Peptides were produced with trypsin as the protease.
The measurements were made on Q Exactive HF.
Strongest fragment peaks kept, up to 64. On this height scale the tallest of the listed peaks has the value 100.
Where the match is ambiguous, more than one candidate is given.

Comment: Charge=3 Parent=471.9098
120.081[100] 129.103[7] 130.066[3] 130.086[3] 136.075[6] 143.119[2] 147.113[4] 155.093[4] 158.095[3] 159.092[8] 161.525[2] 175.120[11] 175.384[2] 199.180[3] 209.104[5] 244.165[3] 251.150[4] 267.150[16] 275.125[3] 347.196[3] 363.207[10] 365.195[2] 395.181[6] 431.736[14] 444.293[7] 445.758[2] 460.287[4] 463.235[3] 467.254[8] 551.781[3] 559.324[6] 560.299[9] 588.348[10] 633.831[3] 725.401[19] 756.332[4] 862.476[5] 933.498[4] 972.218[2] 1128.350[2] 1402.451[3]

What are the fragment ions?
{"y1": 175.120, "y4": 460.287, "y5": 588.348, "y6": 725.401, "y6(2+)": 363.207, "y7": 862.476, "y7(2+)": 431.736, "y8": 933.498, "y8(2+)": 467.254, "y9(2+)": 560.299, "y10(2+)": 633.831, "y1-NH3": 158.095, "y9-NH3(2+)": 551.781, "a2": 267.150, "internal AH": 209.104, "internal HH": 275.125, "internal WAH": 395.181, "imm. F": 120.081, "imm. W": 159.092}

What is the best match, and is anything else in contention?
FFWAHHQLTAR
Chance of being right: 0.99

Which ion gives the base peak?
That peak, m/z 120.081, is imm. F: the immonium ion of phenylalanine.

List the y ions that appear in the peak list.
y1, y4, y5, y6, y7, y8, y9 and y10.

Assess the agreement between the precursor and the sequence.
That is an error of -1.8 ppm, since the calculated m/z is 471.9107.

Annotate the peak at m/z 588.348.
The identity of the m/z 588.348 peak is y5: the last 5 residues (QLTAR), charge 1+.